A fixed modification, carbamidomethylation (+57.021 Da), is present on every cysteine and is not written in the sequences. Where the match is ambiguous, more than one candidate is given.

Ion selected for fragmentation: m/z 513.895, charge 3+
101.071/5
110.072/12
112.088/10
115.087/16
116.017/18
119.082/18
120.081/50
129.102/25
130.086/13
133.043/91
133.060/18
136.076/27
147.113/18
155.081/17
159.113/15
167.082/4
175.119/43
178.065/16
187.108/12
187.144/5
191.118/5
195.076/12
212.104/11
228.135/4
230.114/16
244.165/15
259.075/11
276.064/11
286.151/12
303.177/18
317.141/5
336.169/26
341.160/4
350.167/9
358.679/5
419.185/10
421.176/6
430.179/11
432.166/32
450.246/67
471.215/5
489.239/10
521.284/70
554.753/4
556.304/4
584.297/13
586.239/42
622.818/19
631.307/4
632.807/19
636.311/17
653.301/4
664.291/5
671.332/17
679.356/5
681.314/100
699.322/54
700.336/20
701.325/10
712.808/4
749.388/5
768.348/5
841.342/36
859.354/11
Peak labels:
- y1 +R, 175.119
- y2 +Q, 303.177
- y3 +F, 450.246
- y4 +A, 521.284
- y5 +C, 681.314
- y5++, 341.160
- y6 +C, 841.342
- y6++, 421.176
- y9++ +PGL, 554.753
- y10++ +R, 632.807
- b2 +DC, 276.064
- b3 +R, 432.166
- b5 +PG, 586.239
- b6 +L, 699.322
- b6++, 350.167
- b7 +C, 859.354
- b7++, 430.179
- y2-NH3, 286.151
- y5-NH3, 664.291
- a6, 671.332
- internal PG, 155.081
- internal CR, 317.141
- internal CRPG, 471.215
- imm Q, 101.071
- imm R-NH3, 112.088
- imm F, 120.081
- imm C(cam), 133.043
Best match: DCRPGLCCAFQR
Probability: 0.99
Modified residues: only the fixed ones; Formula: C61H98N22O19S3; Calculated monoisotopic mass: 1538.6541 Da; Matched intensity: 62%; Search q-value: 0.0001

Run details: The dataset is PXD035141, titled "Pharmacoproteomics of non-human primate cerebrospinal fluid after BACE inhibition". The specimen is from Macaca mulatta. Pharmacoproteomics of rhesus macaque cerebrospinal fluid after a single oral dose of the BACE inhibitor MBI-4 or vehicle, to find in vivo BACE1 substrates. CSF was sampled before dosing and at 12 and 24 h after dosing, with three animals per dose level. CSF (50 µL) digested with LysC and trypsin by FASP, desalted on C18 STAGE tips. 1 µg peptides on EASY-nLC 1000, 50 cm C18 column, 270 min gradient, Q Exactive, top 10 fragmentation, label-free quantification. The sample: material: cerebrospinal fluid. The protein sample was treated with trypsin for digestion. The instrument in this experiment was Q Exactive; ions were fragmented by HCD.